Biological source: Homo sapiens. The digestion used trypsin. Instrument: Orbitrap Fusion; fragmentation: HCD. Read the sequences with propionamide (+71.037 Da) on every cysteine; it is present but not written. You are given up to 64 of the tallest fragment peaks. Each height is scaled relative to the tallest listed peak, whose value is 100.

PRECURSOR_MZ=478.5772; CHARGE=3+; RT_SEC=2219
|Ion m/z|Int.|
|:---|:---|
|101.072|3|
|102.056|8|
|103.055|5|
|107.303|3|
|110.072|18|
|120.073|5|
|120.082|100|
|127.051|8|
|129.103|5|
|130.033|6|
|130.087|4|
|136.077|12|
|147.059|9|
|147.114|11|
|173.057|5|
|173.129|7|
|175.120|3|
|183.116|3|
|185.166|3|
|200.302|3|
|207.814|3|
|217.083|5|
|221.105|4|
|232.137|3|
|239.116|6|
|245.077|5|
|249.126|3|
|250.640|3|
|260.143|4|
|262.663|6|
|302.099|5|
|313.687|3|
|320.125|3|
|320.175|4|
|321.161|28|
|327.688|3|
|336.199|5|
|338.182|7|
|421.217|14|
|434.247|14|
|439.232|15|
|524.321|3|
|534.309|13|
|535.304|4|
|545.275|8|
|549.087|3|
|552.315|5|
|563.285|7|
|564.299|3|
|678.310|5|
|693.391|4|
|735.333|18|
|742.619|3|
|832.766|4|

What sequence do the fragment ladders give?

With a charge of 3+, the precursor at m/z 478.5772 amounts to 1432.710 Da as a neutral molecule.

From a start of water plus a proton (19.018), the y ions read from the C-terminal end:
y1 147.114: +128.096 = K
y2 321.161: +174.047 = C(+71.04)
y3 434.247: +113.086 = L/I
y4 563.285: +129.038 = E
y5 678.310: +115.025 = D
y6 735.333: +57.023 = G
What remains between the final y ion and the whole peptide (MH+)? 698.38 = a gap, left open

b ladder, starting at 1.007 for a proton, read from the N-terminus:
b 338.182: +337.175 = a gap, left open
b 439.232: +101.050 = T
b 552.315: +113.083 = L/I

From b 552.315, y 735.333 and the neutral mass: 147.08 = F

That gives {337.175}TLFGDELCK; these steps do not settle the rest. Read L as L or I.

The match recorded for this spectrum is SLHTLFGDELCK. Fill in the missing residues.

SLH weighs 337.175, for the gap of 337.175.
Calculated mass 1432.702 Da; observed 1432.710 Da.

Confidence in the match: 0.99
Matched peaks:
F immonium: 120.082
y2: 321.161
H immonium: 110.072
y6: 735.333
b4: 439.232
b4-H2O: 421.217
y3: 434.247
b5-H2O: 534.309
y1: 147.114
y4-H2O: 545.275
E immonium: 102.056
y4: 563.285
a2: 173.129
b3: 338.182
internal HT: 239.116
internal DE-CO: 217.083
b5: 552.315
internal GD: 173.057
y1-H2O: 129.103
y5: 678.310
internal DE: 245.077
internal GDE: 302.099
y1-NH3: 130.087
internal HT-H2O: 221.105
b3-H2O: 320.175
a5: 524.321
internal FGD: 320.125
b2-H2O: 183.116